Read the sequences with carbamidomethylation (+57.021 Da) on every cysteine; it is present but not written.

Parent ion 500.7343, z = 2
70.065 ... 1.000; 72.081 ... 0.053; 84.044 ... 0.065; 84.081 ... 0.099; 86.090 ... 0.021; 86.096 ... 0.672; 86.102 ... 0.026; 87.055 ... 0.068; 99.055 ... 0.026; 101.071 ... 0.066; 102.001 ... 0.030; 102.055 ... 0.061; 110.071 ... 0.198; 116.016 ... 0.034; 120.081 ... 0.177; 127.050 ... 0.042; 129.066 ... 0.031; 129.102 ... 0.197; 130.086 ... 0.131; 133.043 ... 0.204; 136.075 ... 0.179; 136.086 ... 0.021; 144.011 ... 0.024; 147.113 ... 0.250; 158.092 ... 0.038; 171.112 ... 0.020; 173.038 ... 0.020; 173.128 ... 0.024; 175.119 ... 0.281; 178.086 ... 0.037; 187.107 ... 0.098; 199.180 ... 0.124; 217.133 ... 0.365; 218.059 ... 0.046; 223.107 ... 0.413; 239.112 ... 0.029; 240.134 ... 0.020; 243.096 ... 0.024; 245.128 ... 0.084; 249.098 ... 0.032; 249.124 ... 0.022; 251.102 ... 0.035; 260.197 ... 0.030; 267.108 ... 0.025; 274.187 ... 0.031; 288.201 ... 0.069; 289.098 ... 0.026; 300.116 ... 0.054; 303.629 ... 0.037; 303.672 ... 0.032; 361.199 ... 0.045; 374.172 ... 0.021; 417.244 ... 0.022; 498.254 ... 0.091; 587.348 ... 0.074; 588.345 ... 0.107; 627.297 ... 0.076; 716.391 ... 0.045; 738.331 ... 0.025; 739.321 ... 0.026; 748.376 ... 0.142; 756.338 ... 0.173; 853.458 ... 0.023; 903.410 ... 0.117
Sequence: PFEEHWR [0.99]
Mods: none; Elemental formula: C47H61N13O12; Matched intensity: 44%; Protein: Succinate dehydrogenase [ubiquinone] flavoprotein subunit, mitochondrial (SDHA, P31040); Observed mass: 999.454 Da
Labelled peaks: 70.065 (immonium P) | 84.044 (immonium E-H2O) | 102.055 (immonium E) | 110.071 (immonium H) | 120.081 (immonium F) | 158.092 (y1-NH3) | 175.119 (y1) | 217.133 (a2) | 239.112 (int. EH-CO) | 245.128 (b2) | 249.098 (int. EH-H2O) | 267.108 (int. EH) | 361.199 (y2) | 374.172 (b3) | 498.254 (y3) | 627.297 (y4) | 738.331 (y5-H2O) | 739.321 (y5-NH3) | 756.338 (y5) | 903.410 (y6)

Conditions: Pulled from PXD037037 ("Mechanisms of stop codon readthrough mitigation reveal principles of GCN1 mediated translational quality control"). The study covers Caenorhabditis elegans and Homo sapiens. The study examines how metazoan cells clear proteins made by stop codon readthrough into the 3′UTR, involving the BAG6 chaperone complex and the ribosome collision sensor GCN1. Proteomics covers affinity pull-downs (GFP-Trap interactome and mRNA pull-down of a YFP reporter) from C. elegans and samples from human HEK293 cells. Protein digestion was performed with trypsin. Tandem mass spectra were obtained on Q Exactive HF by means of HCD fragmentation.